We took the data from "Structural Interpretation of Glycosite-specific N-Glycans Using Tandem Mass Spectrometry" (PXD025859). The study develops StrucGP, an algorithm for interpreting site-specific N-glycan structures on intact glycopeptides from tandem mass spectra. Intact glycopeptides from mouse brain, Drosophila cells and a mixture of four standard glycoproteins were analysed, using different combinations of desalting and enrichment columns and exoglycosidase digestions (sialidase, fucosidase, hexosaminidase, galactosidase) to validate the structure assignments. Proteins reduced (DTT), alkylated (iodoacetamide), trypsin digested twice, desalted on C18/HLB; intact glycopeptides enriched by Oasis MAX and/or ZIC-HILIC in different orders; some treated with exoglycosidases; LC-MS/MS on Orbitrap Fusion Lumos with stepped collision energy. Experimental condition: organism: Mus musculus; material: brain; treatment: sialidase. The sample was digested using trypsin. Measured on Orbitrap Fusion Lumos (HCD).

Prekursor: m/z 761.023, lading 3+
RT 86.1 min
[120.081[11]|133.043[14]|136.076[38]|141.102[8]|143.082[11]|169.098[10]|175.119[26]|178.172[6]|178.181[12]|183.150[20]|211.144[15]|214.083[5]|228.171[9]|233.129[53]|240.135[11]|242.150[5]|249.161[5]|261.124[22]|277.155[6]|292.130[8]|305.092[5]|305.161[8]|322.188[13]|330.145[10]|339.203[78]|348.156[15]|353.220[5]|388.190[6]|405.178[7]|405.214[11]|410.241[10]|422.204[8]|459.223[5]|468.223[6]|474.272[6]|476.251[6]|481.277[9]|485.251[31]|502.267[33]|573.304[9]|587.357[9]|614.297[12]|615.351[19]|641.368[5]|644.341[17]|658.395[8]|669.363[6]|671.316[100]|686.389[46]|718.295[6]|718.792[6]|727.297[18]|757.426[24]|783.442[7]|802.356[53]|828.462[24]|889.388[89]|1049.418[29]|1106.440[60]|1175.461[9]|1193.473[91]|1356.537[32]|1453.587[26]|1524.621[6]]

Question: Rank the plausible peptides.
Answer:
- AAPLQYLAPYSGC(+57.02)SMGEYFR	0.99

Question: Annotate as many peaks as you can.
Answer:
- 120.081: Imm-F
- 133.043: Imm-C(cam)
- 136.076: Imm-Y
- 141.102: int. AP-CO
- 143.082: b2
- 169.098: int. AP
- 175.119: y1
- 183.150: int. PL-CO
- 211.144: int. PL
- 233.129: int. PY-CO
- 240.135: b3
- 242.150: int. LQ
- 249.161: int. YL-CO
- 261.124: int. PY
- 277.155: int. YL
- 292.130: int. QY
- 305.092: int. SGC(+57.02)
- 305.161: y2-NH3
- 322.188: y2
- 330.145: int. PYS-H2O
- 339.203: int. PLQ
- 348.156: int. PYS
- 353.220: b4
- 405.178: int. PYSG
- 405.214: int. LQY
- 410.241: int. APLQ
- 468.223: y3-NH3
- 476.251: int. QYLA
- 481.277: b5
- 485.251: y3
- 502.267: int. PLQY
- 614.297: y4
- 615.351: int. PLQYL
- 644.341: b6
- 671.316: y5
- 686.389: int. PLQYLA
- 718.295: y12-H2O++
- 718.792: y12-NH3++
- 727.297: y12++
- 757.426: b7
- 802.356: y6
- 828.462: b8
- 889.388: y7
- 1049.418: y8
- 1106.440: y9
- 1175.461: y10-H2O
- 1193.473: y10
- 1356.537: y11
- 1453.587: y12
- 1524.621: y13

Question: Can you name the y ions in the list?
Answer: y1, y2, y3, y4, y5, y6, y7, y8, y9, y10, y11, y12 and y13.

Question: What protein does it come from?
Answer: ATP synthase F(1) complex subunit alpha, mitochondrial (ATP5F1A, P25705, Homo sapiens), residues 282 to 301 (shared; other genes: 5).